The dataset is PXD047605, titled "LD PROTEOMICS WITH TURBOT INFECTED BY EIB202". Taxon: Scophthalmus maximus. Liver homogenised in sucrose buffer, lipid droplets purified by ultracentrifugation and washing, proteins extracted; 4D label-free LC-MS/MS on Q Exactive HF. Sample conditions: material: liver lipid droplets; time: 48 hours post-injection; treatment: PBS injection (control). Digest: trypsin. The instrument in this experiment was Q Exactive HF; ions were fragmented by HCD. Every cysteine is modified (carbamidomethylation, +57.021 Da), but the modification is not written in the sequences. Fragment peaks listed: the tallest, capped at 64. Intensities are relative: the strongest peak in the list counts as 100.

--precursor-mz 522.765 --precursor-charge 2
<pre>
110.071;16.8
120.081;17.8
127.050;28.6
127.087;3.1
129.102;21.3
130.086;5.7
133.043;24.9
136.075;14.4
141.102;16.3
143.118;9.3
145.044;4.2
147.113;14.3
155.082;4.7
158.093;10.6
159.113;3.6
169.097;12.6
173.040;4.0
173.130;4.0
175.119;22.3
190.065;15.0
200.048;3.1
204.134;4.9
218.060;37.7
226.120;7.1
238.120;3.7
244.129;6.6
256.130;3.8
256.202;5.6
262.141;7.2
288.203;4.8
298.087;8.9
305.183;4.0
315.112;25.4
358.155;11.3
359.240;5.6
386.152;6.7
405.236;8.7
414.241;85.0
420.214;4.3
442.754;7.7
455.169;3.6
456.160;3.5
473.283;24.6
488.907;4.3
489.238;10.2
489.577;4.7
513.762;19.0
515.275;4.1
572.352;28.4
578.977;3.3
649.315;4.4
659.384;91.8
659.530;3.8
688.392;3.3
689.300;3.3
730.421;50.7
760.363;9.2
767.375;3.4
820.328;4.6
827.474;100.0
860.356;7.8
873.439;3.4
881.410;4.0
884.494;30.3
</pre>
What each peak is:
y1 +R 175.119
y2 +I 288.203
y3 +A 359.240
y4 +N 473.283
y5 +V 572.352
y6 +S 659.384
y7 +A 730.421
y8 +P 827.474
y8(2+) 414.241
y9 +G 884.494
y9(2+) 442.754
b2 +CG 218.060
b3 +P 315.112
b4 +A 386.152
y1-NH3 158.093
y8-H2O(2+) 405.236
b2-H2O 200.048
b5-H2O 455.169
a1 133.043
a2 190.065
a4 358.155
precursor-H2O(2+) 513.762
internal-GP-CO 127.087
internal-PA-CO 141.102
internal-GP 155.082
internal-PA 169.097
internal-GPA 226.120
internal-PAS-H2O 238.120
internal-PAS 256.130
Ranked matches:
  CGPASVNAIR (very strong, 99%)
Calculated monoisotopic mass: 1043.5182 Da; Explained intensity: 72%; Neutral mass: 1043.515 Da